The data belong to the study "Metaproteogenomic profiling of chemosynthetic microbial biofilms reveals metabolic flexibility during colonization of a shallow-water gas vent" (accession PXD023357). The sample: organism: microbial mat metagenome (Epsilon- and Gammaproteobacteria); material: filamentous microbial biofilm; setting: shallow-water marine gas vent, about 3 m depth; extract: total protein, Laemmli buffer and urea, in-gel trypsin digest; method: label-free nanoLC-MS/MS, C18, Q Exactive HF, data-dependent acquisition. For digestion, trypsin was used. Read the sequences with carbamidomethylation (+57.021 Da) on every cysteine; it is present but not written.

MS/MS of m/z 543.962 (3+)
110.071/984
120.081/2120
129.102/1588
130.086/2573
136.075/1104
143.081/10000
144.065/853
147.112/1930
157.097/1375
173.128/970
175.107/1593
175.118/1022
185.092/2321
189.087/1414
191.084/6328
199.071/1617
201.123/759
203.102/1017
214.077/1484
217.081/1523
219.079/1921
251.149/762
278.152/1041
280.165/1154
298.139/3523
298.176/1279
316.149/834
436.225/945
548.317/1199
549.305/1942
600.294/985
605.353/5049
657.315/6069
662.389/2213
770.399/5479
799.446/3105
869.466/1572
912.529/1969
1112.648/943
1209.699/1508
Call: SMTTPSILHILSAMK - 65% or SMTTPSILHILAAM(+15.99)K - 35%
More than one peptide fits the precursor and some of the fragments.
Assignments (first sequence):
147.112: y1
278.152: y2
436.225: y4
549.305: y5
662.389: y6
799.446: y7
912.529: y8
1112.648: y10
1209.699: y11
605.353: y11++
219.079: b2
129.102: y1-H2O
130.086: y1-NH3
548.317: y10-NH3++
191.084: a2
280.165: internal PSI-H2O
298.176: internal PSI
110.071: immonium H